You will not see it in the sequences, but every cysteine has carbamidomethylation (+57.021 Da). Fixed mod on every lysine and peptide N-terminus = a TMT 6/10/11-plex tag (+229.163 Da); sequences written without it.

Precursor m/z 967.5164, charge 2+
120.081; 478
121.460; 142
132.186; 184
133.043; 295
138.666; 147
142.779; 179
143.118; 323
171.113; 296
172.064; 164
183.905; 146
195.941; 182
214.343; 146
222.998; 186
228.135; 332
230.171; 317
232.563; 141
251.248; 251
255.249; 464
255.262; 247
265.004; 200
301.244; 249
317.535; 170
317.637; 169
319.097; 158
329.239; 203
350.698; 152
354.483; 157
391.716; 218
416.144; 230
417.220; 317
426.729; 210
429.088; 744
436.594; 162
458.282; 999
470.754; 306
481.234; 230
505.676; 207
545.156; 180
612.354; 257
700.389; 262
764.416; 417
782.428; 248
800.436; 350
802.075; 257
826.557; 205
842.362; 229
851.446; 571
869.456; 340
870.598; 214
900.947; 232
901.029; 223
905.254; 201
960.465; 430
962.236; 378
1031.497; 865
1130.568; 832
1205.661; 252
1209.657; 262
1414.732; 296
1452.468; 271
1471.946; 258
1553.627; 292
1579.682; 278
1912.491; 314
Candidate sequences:
- VEPGSTCAVFGLGAVGLA, probability 75%
- none of these, probability 25%
Measured neutral mass: 1933.018 Da
Fragment matches:
F immonium: 120.08
C(cam) immonium: 133.04
internal GLG: 228.14
intact tag: 230.17
a1: 301.24
b1: 329.24
b2: 458.28
b4: 612.35
b6-H2O: 782.43
b6: 800.44
b7: 960.47
b8: 1031.50
b9: 1130.57

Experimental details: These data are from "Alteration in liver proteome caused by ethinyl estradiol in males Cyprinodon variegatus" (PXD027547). The sample derives from Cyprinodon variegatus. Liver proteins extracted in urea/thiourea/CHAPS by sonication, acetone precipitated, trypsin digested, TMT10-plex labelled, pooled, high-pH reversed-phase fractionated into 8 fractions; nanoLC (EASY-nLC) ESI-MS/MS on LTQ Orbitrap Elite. Conditions of this sample: run type: fraction series; material: liver; sex: male; TMT mix: 5 ethinyl estradiol 100 ng/L pools and 5 solvent control (DMSO) pools; time: 7 days exposure. Digested with trypsin. The mass spectrometer was LTQ Orbitrap Elite.